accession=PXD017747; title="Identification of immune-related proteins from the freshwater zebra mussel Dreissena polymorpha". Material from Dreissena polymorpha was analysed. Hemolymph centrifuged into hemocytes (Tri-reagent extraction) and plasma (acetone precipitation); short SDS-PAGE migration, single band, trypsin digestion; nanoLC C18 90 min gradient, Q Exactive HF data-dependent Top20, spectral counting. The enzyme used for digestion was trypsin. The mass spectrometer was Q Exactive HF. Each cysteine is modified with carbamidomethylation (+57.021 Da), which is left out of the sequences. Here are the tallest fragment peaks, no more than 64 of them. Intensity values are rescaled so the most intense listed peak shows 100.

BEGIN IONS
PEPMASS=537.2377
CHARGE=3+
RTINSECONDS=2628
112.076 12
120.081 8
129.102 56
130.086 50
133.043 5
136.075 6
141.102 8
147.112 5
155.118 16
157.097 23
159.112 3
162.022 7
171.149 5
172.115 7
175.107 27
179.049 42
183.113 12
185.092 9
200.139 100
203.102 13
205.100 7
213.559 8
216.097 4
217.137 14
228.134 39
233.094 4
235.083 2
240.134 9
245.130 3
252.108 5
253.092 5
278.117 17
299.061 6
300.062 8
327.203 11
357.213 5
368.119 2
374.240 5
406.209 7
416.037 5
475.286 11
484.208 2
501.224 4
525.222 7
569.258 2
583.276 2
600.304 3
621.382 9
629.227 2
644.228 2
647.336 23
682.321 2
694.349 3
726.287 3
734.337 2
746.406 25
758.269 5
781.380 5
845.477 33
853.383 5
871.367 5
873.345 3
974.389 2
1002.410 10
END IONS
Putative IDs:
* TTMINHDDFQ[Deamidated]KVC, probability 0.95
Modifications: deamidation on Q10; Elemental formula: C67H104N18O24S2; Precursor mass error: +0.0 ppm; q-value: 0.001; Observed mass: 1608.691 Da; Order not shown by the fragments: M3-N5, H6-D8, F9-Q10
Fragment assignments:
120.081	F immonium
133.043	C(cam) immonium
175.107	a2
179.049	y1
185.092	b2-H2O
203.102	b2
278.117	y2
406.209	y3
525.222	y8 2+
682.321	y5